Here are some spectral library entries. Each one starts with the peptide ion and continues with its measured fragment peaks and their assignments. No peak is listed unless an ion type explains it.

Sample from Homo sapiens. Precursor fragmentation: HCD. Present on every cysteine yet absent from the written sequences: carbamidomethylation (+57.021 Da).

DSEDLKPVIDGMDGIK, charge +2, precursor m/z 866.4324
-----
(129.103,29) y1-H2O
(130.087,5) y1-NH3
(147.113,11) y1
(169.134,2) int. PV-CO
(175.072,2) a2
(197.129,3) int. PV
(203.066,8) b2
(217.082,3) int. SE
(242.186,10) y2-H2O
(245.077,6) int. ED
(260.197,7) y2
(314.098,10) b3-H2O
(317.219,15) y3
(332.109,8) b3
(358.163,2) int. EDL
(429.126,7) b4-H2O
(432.245,5) y4
(447.136,50) b4
(522.774,3) y10^2
(523.276,3) y10^2 isotope
(532.226,13) a5
(542.211,8) b5-H2O
(560.221,19) b5
(586.822,7) y11^2
(620.309,20) y6
(643.364,3) y12^2
(735.335,8) y7
(808.917,5) y15^2
(809.423,7) y15^2 isotope
(848.420,10) y8
(857.419,5) p-H2O^2
(857.921,8) p-NH3^2
(947.491,3) y9
(1026.533,5) y10-H2O
(1044.541,100) y10
(1172.635,11) y11
(1285.728,3) y12
(1415.644,4) b13
-----
Certainty: firm, 99%

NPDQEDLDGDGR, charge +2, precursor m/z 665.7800
-----
(175.120,13) y1
(184.110,13) a2
(185.093,9) int. PD-CO
(195.078,27) b2-NH3
(212.105,28) b2
(213.089,15) int. PD
(230.115,5) int. QE-CO
(232.142,100) y2
(244.094,10) int. DQ
(258.110,7) int. QE
(309.122,15) b3-H2O
(310.105,27) b3-NH3
(327.130,13) b3
(341.148,14) int. PDQ
(347.168,6) y3
(404.191,77) y4
(438.165,9) b4-NH3
(455.192,9) b4
(470.191,6) int. PDQE
(493.719,10) y9-H2O^2
(519.219,54) y5
(567.208,6) b5-NH3
(584.236,8) b5
(585.221,7) int. PDQED
(599.756,7) y11-H2O^2
(600.246,11) y11-NH3^2
(608.762,49) y11^2
(632.305,53) y6
(656.777,9) p-H2O^2
(657.269,9) p-NH3^2
(682.234,6) b6-NH3
(747.331,78) y7
(858.364,19) y8-H2O
(876.375,69) y8
(986.431,18) y9-H2O
(987.409,34) y9-NH3
(1004.436,63) y9
(1119.466,45) y10
-----
Certainty: good, 90%